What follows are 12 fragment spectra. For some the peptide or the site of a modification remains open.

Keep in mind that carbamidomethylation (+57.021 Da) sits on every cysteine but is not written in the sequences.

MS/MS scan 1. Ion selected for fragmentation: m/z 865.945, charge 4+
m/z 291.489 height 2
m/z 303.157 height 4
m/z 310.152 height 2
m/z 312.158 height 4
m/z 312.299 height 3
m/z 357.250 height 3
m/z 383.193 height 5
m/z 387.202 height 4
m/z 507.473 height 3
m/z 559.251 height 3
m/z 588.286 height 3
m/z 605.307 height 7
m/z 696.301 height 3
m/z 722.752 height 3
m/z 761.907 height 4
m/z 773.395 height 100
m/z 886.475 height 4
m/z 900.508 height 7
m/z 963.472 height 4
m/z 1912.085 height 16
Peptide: GTTQVFEAYSAFIGHPQQVALDTLLPAPEFGR (possible, 60%) / another sequence or form (possible, 40%)
Neutral mass: 3459.751 Da
What each peak is: y5 (605.307), y5++ (303.157), y7 (773.395), y7++ (387.202), y8 (886.475)

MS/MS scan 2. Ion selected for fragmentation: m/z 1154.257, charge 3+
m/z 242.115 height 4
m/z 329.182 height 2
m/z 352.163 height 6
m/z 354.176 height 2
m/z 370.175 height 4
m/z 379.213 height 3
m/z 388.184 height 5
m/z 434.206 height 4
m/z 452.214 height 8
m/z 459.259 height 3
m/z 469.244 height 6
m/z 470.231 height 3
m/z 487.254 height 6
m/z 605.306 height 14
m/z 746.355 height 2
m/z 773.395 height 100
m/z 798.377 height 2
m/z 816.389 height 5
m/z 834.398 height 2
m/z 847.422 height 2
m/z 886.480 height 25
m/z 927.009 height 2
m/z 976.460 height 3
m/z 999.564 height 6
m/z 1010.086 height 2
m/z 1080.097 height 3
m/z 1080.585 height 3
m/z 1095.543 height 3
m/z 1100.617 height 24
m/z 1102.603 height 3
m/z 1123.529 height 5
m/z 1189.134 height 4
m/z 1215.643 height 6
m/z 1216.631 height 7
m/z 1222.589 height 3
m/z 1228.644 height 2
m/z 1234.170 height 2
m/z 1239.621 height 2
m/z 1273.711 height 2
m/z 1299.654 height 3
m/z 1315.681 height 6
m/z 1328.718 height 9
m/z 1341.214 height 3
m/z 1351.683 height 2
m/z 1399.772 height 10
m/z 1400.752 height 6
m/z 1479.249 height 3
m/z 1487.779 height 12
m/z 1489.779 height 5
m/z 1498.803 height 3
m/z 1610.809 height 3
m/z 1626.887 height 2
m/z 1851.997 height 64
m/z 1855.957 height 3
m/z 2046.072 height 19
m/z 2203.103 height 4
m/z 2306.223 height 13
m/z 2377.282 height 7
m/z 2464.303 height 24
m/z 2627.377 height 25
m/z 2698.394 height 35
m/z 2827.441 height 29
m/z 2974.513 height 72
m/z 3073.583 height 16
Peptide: GTTQVFEAYSAFIGHPQQVALDTLLPAPEFGR (confident, 99%)
Explained intensity: 86%; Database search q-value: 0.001; From protein: Erythronate-4-phosphate dehydrogenase (pdxB, A0A3R9AU17); Organism: Enterobacter cloacae; Neutral mass: 3459.749 Da
What each peak is: y3 (379.213), y5 (605.306), y7 (773.395), y8 (886.480), y9 (999.564), y10 (1100.617), y11 (1215.643), y12 (1328.718), y13 (1399.772), y14 (1498.803), y15 (1626.887), y17 (1851.997), y19 (2046.072), y20++ (1080.097), y21 (2306.223), y22 (2377.282), y22++ (1189.134), y23 (2464.303), y24 (2627.377), y25 (2698.394), y26 (2827.441), y27 (2974.513), y27++ (1487.779), y28 (3073.583), b4 (388.184), b5 (487.254), b8 (834.398), y25-NH3++ (1341.214), y27-NH3++ (1479.249), b3-H2O (242.115), b4-H2O (370.175), b5-H2O (469.244), b5-NH3 (470.231), b8-H2O (816.389), b23-H2O++ (1222.589), a5 (459.259), int. TQV (329.182), int. PQQ (354.176)

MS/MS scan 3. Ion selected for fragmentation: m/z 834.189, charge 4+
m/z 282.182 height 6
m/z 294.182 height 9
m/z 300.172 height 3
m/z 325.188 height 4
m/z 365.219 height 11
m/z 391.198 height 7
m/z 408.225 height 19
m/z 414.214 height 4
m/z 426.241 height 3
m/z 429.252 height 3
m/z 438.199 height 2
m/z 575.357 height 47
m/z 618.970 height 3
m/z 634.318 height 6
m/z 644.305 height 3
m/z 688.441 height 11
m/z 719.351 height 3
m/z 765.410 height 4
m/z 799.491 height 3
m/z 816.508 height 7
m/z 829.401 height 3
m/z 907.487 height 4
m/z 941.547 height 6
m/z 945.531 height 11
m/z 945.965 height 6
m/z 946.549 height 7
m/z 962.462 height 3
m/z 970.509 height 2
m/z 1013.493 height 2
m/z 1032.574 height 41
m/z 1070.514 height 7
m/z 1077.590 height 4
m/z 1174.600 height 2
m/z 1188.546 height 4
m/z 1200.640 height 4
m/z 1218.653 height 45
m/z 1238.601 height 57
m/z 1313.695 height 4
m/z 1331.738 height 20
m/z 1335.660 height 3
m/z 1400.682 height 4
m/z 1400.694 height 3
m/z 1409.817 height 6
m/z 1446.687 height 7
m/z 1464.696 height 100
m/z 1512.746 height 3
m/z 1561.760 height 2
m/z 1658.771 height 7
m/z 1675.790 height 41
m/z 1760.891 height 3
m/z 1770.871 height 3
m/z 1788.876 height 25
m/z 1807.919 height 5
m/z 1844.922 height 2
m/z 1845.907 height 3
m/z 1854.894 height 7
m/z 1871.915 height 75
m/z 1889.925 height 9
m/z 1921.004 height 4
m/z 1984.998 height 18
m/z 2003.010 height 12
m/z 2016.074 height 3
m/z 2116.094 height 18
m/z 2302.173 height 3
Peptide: YLHTLHTM(+15.99)GPAPEPNLTILWSEQLPIAFK (confident, 99%)
Explained intensity: 81%; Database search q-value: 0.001; Neutral mass: 3332.727 Da
What each peak is: y2 (294.182), y3 (365.219), y5 (575.357), y6 (688.441), y9 (1032.574), y10 (1218.653), y11 (1331.738), b3 (414.214), b6 (765.410), b8 (1013.493), b9 (1070.514), b11 (1238.601), b12 (1335.660), b13 (1464.696), b14 (1561.760), b15 (1675.790), b16 (1788.876), b17 (1889.925), b18 (2003.010), b19 (2116.094), b20 (2302.173), y10-H2O (1200.640), b11-CH4SO (1174.600), b13-CH4SO (1400.694), b13-H2O (1446.687), b15-NH3 (1658.771), b15-H2O++ (829.401), b16-H2O (1770.871), b17-H2O (1871.915), b18-H2O (1984.998), a16 (1760.891), int. PIA (282.182), int. LW (300.172), int. PNL (325.188), int. PIAF (429.252), int. PEPN (438.199)

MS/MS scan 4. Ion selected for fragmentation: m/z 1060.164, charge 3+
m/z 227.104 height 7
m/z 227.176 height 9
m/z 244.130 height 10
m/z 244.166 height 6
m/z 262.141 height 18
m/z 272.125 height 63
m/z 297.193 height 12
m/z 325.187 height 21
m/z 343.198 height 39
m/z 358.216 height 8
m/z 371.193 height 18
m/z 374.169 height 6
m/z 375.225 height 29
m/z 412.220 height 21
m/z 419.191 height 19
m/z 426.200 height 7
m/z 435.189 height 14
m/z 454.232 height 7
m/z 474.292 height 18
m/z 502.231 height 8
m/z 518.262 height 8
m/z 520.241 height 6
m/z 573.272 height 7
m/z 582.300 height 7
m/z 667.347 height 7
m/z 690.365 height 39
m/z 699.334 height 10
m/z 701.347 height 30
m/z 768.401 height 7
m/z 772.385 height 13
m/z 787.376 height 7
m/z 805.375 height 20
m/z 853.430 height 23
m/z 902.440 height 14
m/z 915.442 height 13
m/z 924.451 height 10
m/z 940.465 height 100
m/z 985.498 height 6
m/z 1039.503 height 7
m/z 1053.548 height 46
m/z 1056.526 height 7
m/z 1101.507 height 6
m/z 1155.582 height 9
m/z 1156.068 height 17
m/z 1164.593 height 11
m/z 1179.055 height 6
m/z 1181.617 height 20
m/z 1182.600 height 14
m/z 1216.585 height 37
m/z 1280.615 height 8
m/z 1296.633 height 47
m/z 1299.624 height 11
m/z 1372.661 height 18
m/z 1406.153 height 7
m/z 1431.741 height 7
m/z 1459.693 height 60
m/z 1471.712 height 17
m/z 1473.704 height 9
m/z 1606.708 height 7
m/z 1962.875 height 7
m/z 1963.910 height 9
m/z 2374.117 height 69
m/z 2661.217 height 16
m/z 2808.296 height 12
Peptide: VDGVFTADPAKDPSATM(+15.99)YDQLSYSEVLDK (confident, 99%)
Explained intensity: 71%; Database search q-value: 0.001; From protein: Uridylate kinase (pyrH, A0A330EV04); Organism: Enterobacter cloacae; Neutral mass: 3177.470 Da
What each peak is: y2 (262.141), y3 (375.225), y4 (474.292), y6 (690.365), y7 (853.430), y8 (940.465), y9 (1053.548), y10 (1181.617), y11 (1296.633), y12 (1459.693), y21 (2374.117), y24 (2661.217), y25 (2808.296), b3 (272.125), b4 (371.193), b5 (518.262), b8 (805.375), b12 (1216.585), b15 (1471.712), y10-NH3 (1164.593), y10-H2O++ (582.300), y21-NH3++ (1179.055), y27-H2O++ (1473.704), a3 (244.130), a4 (343.198), int. PAK (297.193), int. DPAK (412.220), int. DGVF (419.191), int. FTAD (435.189), int. YDQL (520.241)

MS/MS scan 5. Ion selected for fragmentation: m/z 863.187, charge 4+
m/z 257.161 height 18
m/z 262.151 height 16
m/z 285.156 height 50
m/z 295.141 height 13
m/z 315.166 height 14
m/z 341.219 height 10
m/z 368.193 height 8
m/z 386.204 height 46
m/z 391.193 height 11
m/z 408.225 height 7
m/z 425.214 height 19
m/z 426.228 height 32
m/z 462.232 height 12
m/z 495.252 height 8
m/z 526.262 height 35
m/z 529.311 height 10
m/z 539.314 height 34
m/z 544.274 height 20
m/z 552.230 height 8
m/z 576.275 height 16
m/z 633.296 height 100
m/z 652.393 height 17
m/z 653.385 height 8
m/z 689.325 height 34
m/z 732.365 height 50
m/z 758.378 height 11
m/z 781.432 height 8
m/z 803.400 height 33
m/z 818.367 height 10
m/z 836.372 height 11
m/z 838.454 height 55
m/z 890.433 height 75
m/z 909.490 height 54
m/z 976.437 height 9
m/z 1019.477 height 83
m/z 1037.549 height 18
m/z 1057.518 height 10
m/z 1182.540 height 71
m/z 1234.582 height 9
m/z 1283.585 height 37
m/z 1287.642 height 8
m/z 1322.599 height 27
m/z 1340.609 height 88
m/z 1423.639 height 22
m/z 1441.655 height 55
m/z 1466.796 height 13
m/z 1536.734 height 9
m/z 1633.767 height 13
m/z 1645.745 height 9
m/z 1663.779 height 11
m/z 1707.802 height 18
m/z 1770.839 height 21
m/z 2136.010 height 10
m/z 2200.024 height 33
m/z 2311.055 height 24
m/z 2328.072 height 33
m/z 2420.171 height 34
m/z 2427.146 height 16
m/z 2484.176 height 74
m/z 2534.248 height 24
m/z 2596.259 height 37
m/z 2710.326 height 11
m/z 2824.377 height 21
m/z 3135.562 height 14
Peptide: SINPTINIIGVQSENVHGM(+15.99)AASYQAGEIINHR (confident, 99%)
Explained intensity: 35%; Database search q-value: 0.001; From protein: L-threonine dehydratase catabolic TdcB (tdcB, A0A7H8UFS6); Organism: Enterobacter cloacae; Neutral mass: 3448.719 Da
What each peak is: y5 (652.393), y6 (781.432), y7 (838.454), y8 (909.490), y9 (1037.549), y11 (1287.642), y14+++ (526.262), y15 (1633.767), y16 (1770.839), y20 (2200.024), y21 (2328.072), y22 (2427.146), y23 (2484.176), y25 (2710.326), y26 (2824.377), y29 (3135.562), b3 (315.166), b14 (1466.796), y20-CH4SO (2136.010), y21-NH3 (2311.055), y23-CH4SO (2420.171), b5-H2O (495.252), int. GVQ (285.156), int. INI (341.219)

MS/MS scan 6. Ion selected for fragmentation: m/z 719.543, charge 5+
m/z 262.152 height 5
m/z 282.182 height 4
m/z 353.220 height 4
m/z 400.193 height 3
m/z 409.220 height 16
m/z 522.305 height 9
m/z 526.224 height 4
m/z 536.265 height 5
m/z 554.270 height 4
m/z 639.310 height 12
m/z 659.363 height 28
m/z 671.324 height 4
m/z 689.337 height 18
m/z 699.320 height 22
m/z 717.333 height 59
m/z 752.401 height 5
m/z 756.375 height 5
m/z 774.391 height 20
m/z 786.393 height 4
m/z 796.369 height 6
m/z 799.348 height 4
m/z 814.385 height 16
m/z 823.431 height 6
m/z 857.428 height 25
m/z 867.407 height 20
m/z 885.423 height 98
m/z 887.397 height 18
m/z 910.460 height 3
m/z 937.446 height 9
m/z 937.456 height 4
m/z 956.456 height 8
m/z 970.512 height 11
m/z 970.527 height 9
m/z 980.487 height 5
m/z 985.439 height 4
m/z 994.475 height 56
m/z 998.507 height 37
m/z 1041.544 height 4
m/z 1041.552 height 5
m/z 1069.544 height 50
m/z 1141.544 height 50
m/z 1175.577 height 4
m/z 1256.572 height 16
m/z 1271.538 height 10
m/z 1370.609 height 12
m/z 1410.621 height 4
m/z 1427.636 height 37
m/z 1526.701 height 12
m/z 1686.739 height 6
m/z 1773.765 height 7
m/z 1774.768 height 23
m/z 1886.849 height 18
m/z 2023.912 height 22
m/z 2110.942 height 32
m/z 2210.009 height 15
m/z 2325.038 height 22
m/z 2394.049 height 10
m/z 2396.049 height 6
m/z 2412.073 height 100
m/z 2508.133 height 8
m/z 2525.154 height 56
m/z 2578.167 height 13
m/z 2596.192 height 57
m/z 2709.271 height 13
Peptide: ENRPGYPAIAISDVSHISCVGNDFGYDHIFSR (confident, 99%)
Explained intensity: 88%; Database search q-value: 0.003; Neutral mass: 3592.679 Da
What each peak is: y2 (262.152), y3 (409.220), y4 (522.305), y5 (659.363), y6 (774.391), y7 (937.456), y8 (994.475), y9 (1141.544), y10 (1256.572), y11 (1370.609), y12 (1427.636), y13 (1526.701), y14 (1686.739), y15 (1773.765), y16 (1886.849), y17 (2023.912), y18 (2110.942), y19 (2210.009), y20 (2325.038), y21 (2412.073), y22 (2525.154), y23 (2596.192), y24 (2709.271), b3 (400.193), b5 (554.270), b6 (717.333), b7 (814.385), b8 (885.423), b9 (998.507), b10 (1069.544), b24+++ (867.407), y6-H2O (756.375), y12-NH3 (1410.621), y21-H2O (2394.049), y22-NH3 (2508.133), y23-H2O (2578.167), b6-H2O (699.320), b7-H2O (796.369), b9-H2O (980.487), a6 (689.337), a7 (786.393), a8 (857.428), a9 (970.512), a10 (1041.552), int. PAI (282.182), int. PAIA (353.220)

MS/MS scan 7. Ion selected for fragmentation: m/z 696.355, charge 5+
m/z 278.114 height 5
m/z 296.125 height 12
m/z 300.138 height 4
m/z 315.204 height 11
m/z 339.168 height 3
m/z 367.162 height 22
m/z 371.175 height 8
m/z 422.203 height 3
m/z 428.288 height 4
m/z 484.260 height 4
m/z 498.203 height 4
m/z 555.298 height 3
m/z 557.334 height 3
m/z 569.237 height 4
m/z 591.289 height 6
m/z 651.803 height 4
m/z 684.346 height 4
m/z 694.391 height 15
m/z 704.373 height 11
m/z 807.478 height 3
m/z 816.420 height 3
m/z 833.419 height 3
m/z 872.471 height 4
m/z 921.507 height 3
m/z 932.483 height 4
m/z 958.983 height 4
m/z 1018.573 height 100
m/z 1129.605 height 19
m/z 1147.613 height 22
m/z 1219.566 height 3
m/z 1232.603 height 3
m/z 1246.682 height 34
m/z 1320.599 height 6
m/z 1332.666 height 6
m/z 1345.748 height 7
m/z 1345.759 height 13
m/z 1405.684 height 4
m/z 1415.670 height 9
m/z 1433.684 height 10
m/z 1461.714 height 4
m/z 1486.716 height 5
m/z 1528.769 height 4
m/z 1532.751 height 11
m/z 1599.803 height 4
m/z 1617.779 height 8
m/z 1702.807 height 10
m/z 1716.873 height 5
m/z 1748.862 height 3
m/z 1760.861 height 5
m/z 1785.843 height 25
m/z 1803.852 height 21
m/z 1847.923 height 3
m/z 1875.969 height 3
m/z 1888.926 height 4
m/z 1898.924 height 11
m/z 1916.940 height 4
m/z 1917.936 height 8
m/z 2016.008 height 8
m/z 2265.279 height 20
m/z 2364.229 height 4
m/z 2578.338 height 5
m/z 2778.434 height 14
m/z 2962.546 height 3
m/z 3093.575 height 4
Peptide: ESPAMAIAETIAHWHSGETLVVEPNIHELPAK (probable, 90%)
Explained intensity: 56%; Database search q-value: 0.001; From protein: UDP-N-acetyl-D-mannosamine dehydrogenase (wecC, A0A7H8UAI8); Organism: Enterobacter cloacae; Neutral mass: 3476.739 Da
What each peak is: y3 (315.204), y4 (428.288), y5 (557.334), y6 (694.391), y7 (807.478), y8 (921.507), y9 (1018.573), y10 (1147.613), y11 (1246.682), y12 (1345.748), y21 (2364.229), y23 (2578.338), y25 (2778.434), y27 (2962.546), y28 (3093.575), y10-H2O (1129.605), b3-H2O (296.125), b4-H2O (367.162), b5-H2O (498.203), b6-H2O (569.237), int. PAM (300.138), int. PAMA (371.175), int. PAMAI (484.260), int. PAMAIA (555.298), int. PNIHE (591.289), int. PNIHEL (704.373)

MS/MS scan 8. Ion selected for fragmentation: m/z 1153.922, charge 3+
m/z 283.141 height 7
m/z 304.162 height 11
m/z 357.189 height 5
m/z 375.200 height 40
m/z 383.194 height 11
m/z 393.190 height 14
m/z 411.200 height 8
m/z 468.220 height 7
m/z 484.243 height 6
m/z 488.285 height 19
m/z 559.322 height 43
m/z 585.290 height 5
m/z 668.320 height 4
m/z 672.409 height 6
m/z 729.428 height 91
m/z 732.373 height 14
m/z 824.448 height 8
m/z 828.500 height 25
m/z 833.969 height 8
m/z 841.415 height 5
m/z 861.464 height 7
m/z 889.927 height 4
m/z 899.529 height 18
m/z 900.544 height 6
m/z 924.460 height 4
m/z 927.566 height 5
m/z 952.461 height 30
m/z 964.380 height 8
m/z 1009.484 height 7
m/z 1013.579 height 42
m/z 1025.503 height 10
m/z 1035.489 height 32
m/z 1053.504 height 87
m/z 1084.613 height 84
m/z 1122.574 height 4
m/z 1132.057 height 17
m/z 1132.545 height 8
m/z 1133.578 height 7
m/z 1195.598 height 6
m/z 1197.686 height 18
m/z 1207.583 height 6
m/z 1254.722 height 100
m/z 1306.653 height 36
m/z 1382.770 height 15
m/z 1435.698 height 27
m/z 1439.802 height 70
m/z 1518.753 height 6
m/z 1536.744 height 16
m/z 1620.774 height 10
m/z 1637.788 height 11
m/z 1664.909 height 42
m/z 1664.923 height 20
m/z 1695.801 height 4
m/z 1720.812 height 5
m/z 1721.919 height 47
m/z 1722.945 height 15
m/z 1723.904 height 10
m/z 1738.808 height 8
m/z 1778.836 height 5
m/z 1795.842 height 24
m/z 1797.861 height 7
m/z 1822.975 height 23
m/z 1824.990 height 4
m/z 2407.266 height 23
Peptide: TPGHPEIGYTPGVETTTGPQGQGLANAVGLAIAER (confident, 99%)
Explained intensity: 89%; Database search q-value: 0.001; From protein: Transketolase (tkt, A0A7H8UE93); Organism: Enterobacter cloacae; Neutral mass: 3458.744 Da
What each peak is: y2 (304.162), y3 (375.200), y4 (488.285), y5 (559.322), y6 (672.409), y7 (729.428), y8 (828.500), y9 (899.529), y10 (1013.579), y11 (1084.613), y12 (1197.686), y13 (1254.722), y14 (1382.770), y15 (1439.802), y17 (1664.909), y18 (1721.919), y18++ (861.464), y19 (1822.975), y25 (2407.266), b4 (393.190), b7 (732.373), b9 (952.461), b10 (1053.504), b12 (1207.583), b13 (1306.653), b14 (1435.698), b15 (1536.744), b16 (1637.788), b17 (1738.808), b18 (1795.842), b23++ (1132.057), y3-H2O (357.189), y17-NH3++ (824.448), y25-NH3++ (1195.598), b10-H2O (1035.489), b11-H2O (1132.545), b17-H2O (1720.812), a9 (924.460), a10 (1025.503), int. GPQ (283.141), int. PGVE (383.194), int. PQGQ (411.200), int. PQGQG (468.220), int. PGVET (484.243), int. PGVETT (585.290)

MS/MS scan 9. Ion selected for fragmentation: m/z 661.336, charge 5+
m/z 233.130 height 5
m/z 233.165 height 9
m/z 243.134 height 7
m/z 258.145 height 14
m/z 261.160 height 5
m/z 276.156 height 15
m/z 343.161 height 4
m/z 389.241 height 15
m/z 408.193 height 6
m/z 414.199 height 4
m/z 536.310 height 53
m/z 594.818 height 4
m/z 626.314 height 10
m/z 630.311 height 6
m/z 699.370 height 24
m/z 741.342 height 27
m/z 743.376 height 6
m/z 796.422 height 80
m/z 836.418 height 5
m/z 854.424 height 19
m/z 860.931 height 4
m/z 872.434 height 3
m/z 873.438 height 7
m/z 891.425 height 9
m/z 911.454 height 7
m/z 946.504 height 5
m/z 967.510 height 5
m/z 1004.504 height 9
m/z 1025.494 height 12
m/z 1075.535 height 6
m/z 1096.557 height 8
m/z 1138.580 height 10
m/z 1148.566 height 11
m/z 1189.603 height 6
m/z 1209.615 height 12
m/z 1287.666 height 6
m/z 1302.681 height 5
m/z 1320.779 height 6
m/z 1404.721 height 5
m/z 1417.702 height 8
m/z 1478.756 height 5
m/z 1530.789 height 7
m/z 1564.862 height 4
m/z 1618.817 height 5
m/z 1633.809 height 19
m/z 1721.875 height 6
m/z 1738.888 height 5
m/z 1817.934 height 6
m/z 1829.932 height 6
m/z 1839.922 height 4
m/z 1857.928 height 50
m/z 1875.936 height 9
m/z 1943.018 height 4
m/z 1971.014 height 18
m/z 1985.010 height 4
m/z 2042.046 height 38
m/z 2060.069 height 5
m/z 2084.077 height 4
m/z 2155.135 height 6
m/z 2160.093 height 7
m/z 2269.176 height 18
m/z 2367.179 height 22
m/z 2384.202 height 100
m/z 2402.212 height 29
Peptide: not identified
Neutral mass: 3301.644 Da

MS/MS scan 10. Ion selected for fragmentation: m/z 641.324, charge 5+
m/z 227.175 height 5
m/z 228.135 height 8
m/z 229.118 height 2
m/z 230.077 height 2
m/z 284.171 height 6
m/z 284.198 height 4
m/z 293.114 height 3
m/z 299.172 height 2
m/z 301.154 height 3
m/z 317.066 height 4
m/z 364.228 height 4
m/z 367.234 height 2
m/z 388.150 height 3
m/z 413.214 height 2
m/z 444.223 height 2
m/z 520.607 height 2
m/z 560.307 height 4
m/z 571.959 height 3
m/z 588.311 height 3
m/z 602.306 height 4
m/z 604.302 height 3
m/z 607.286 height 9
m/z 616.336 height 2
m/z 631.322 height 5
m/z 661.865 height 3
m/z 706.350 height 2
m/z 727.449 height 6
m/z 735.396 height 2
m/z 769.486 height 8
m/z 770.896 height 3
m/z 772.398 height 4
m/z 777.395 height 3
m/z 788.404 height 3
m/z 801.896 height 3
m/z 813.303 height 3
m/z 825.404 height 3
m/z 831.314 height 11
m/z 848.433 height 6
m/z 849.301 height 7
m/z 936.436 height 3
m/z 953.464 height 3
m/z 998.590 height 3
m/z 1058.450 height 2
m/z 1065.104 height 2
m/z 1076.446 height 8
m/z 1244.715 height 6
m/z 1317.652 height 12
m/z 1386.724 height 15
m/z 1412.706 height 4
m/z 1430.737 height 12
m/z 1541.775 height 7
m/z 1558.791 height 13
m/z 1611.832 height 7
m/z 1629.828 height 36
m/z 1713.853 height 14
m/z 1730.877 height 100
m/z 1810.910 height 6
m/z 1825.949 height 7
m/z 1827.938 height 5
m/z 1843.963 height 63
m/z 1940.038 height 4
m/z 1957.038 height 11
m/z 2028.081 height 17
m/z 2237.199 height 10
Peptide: GTNDSGSTEVQVALLTAQINHLQGHFAEHK (confident, 99%)
Explained intensity: 76%; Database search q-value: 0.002; From protein: Small ribosomal subunit protein uS15 (rpsO, A0A0P8ILL5); Organism: Enterobacter cloacae; Neutral mass: 3201.584 Da
What each peak is: y2 (284.171), y3 (413.214), y5 (631.322), y7 (825.404), y8 (953.464), y10++ (602.306), y11 (1317.652), y12 (1430.737), y13 (1558.791), y14 (1629.828), y15 (1730.877), y16 (1843.963), y17 (1957.038), y18 (2028.081), b4 (388.150), b11 (1076.446), y8-NH3 (936.436), y12-H2O (1412.706), y13-NH3 (1541.775), y13-H2O++ (770.896), y14-H2O (1611.832), y15-NH3 (1713.853), y16-H2O (1825.949), y17-NH3 (1940.038), y20-H2O (2237.199), b9-H2O (831.314), b11-H2O (1058.450), int. LL (227.175), int. VQ (228.135), int. EV (229.118), int. ND (230.077), int. VAL (284.198), int. QVA (299.172), int. TAQ (301.154)

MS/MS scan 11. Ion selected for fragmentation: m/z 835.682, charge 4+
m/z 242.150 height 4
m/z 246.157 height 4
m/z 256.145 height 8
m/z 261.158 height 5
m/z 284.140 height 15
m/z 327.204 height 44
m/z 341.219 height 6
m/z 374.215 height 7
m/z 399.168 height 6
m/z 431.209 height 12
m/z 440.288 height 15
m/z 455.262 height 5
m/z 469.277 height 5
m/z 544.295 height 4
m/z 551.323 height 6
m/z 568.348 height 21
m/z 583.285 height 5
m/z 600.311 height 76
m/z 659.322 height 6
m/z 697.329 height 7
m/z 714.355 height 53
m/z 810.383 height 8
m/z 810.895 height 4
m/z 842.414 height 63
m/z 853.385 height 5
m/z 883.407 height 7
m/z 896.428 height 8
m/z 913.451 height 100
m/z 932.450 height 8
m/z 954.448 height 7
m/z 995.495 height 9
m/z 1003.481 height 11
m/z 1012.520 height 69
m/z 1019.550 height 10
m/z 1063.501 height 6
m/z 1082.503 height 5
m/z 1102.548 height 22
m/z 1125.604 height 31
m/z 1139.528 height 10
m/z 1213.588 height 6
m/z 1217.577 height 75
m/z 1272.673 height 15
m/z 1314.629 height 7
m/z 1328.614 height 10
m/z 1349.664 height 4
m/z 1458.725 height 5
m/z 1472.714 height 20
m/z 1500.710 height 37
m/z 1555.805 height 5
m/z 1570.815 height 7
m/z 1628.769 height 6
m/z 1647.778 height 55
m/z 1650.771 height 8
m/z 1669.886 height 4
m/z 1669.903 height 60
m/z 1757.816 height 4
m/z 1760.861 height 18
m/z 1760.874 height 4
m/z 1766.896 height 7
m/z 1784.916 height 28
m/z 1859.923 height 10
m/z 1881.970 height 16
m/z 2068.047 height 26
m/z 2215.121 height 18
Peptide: VNILQPGPGVGGHCIAVDPWFIVAQNPEQAR (confident, 99%)
Explained intensity: 61%; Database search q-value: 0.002; From protein: UDP-N-acetyl-D-mannosamine dehydrogenase (wecC, A0A7H8UAI8); Organism: Enterobacter cloacae; Neutral mass: 3338.699 Da
What each peak is: y2 (246.157), y3 (374.215), y5 (600.311), y6 (714.355), y7 (842.414), y8 (913.451), y9 (1012.520), y10 (1125.604), y11 (1272.673), y13 (1555.805), b3 (327.204), b4 (440.288), b5 (568.348), b16 (1570.815), b17 (1669.886), b18 (1784.916), b19 (1881.970), b20 (2068.047), b21 (2215.121), y5-NH3 (583.285), y6-NH3 (697.329), y8-NH3 (896.428), y9-NH3 (995.495), b5-NH3 (551.323), b18-H2O (1766.896), int. LQ (242.150), int. PW-CO (256.145), int. FI (261.158), int. PW (284.140), int. NIL (341.219), int. DPW (399.168), int. PWF (431.209), int. NILQ (469.277), int. PWFI (544.295)

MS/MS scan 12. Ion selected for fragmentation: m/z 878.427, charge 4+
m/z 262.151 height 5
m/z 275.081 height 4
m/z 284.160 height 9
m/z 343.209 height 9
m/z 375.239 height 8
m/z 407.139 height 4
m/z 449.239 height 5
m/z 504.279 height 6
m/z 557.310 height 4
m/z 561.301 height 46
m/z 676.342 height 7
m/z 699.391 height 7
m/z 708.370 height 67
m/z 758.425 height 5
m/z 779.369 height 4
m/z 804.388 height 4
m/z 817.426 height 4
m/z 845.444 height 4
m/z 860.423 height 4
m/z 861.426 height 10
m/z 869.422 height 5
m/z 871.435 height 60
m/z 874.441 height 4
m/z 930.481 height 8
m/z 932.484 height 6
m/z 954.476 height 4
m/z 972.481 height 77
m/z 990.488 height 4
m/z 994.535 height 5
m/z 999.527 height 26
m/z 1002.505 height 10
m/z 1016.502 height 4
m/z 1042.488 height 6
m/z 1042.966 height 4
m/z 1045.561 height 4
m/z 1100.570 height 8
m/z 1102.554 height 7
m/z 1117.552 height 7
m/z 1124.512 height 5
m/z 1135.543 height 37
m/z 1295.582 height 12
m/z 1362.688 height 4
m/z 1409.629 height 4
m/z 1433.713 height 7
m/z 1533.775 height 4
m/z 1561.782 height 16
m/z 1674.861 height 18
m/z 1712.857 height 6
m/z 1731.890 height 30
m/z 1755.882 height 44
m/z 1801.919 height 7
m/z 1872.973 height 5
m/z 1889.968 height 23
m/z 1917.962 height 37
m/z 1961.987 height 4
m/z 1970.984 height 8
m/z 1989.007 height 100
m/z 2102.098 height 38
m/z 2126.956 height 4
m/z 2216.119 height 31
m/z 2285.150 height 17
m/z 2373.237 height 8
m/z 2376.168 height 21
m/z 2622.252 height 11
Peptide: STIFVQSHVPEHAQLGWALNCYTYFGELSR (confident, 99%)
Explained intensity: 75%; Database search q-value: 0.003; From protein: Tryptophan--tRNA ligase (trpS, A0A4Q2E5H9); Organism: Enterobacter cloacae; Neutral mass: 3509.679 Da
What each peak is: y2 (262.151), y3 (375.239), y4 (504.279), y5 (561.301), y6 (708.370), y7 (871.435), y8 (972.481), y9 (1135.543), y10 (1295.582), y11 (1409.629), b4 (449.239), b9 (999.527), b12 (1362.688), b13 (1433.713), b14 (1561.782), b15 (1674.861), b16 (1731.890), b17 (1917.962), b18 (1989.007), b19 (2102.098), b20 (2216.119), b21 (2376.168), y8-H2O (954.476), y9-H2O (1117.552), b3-H2O (284.160), b18-H2O (1970.984), b23-H2O (2622.252), a17 (1889.968), int. NC (275.081), int. PEHAQL (676.342)

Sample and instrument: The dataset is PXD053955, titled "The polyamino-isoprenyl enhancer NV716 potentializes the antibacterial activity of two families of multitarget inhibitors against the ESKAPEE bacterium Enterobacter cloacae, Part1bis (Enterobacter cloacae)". The origin of the sample is Enterobacter cloacae. Digest: trypsin. Which instrument? Q Exactive Plus. Fragment peaks have been charge-reduced to 1+ wherever their charge could be determined.